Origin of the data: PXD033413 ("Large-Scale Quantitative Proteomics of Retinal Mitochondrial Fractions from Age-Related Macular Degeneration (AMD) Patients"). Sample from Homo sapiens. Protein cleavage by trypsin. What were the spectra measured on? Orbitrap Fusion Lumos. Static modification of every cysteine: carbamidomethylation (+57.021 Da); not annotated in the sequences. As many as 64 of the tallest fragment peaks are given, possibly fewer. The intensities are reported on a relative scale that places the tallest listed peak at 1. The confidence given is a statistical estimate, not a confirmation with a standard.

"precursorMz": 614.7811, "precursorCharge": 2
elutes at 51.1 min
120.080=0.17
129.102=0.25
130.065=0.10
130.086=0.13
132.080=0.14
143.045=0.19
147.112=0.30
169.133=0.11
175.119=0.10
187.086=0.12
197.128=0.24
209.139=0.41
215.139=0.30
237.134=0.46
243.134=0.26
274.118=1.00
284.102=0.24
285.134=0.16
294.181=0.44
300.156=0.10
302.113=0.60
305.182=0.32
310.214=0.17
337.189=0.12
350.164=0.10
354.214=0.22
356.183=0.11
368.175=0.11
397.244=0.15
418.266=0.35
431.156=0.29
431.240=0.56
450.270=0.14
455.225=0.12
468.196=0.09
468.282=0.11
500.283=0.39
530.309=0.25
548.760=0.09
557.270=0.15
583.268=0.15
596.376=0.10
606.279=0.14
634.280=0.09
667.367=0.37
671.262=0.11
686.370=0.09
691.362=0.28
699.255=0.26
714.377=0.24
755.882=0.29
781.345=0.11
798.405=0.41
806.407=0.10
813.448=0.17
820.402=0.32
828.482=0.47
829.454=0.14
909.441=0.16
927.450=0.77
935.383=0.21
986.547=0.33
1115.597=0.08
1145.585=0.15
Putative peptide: DWEMHVHFK
Chance of being right: 99%
Not ruled out: none close
Modified residues: none
Elemental formula: C57H77N15O14S
Precursor error: -1.5 ppm
Matched intensity: 53%
Bond coverage: 8 of 8
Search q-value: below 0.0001
Measured neutral mass: 1227.548 Da
Peak assignments: y1 147.112, y2 294.181, y3 431.240, y4 530.309, y5 667.367, y6 798.405, y7 927.450, y8++ 557.270, b2 302.113, b3 431.156, b5 699.255, b7 935.383, b7++ 468.196, y1-H2O 129.102, y1-NH3 130.086, y7-H2O 909.441, y7-H2O++ 455.225, y8-NH3++ 548.760, b2-H2O 284.102, a2 274.118, a5 671.262, int. HV-CO 209.139, int. HV 237.134, int. HF 285.134, int. MHV 368.175, immonium F 120.080
Probable second peptide in the scan: IEGTPLETIQK (2+), giving b2 243.134, b3 300.156, y7 828.482, y9 986.547, y10 1115.597